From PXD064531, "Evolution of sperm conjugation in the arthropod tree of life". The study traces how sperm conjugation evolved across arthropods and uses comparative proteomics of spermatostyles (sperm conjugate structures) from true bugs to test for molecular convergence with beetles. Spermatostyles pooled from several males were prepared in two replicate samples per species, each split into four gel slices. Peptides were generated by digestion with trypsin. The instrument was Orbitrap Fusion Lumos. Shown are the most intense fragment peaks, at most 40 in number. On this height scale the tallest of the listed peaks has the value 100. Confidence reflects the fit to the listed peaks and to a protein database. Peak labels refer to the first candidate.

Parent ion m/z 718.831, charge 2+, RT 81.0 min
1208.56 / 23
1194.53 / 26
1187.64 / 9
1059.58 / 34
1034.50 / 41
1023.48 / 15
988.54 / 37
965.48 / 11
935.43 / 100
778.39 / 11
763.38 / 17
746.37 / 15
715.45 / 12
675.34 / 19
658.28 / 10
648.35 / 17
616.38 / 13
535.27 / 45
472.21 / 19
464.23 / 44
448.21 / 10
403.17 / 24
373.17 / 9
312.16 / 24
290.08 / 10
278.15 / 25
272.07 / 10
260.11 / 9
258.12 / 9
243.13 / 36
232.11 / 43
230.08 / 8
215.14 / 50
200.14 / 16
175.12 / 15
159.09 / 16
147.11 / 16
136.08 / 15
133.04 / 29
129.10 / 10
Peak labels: 147.11 -> y1 +K; 278.15 -> y2 +M; 464.23 -> y3 +W; 535.27 -> y4 +A; 648.35 -> y5 +I; 763.38 -> y6 +D; 935.43 -> y8 +GD; 1034.50 -> y9 +V; 1194.53 -> y10 +C(+57.02); 243.13 -> b2 +IE; 403.17 -> b3 +C(+57.02); 129.10 -> y1-H2O; 215.14 -> a2; 232.11 -> int(C(+57.02)V-CO); 258.12 -> int(AW); 260.11 -> int(C(+57.02)V); 272.07 -> int(EC(+57.02)-H2O); 290.08 -> int(EC(+57.02)); 133.04 -> imm(C(cam)); 159.09 -> imm(W)
Putative peptide: IEC(+57.02)VGDDIAWMK (confidence 0.99)
Modifications: carbamidomethylation on C3 | Calculated monoisotopic mass: 1435.6476 Da | Matched intensity: 64% | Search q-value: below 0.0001 | Precursor neutral mass: 1435.647 Da | Order not shown by the fragments: I1-E2, G5-D6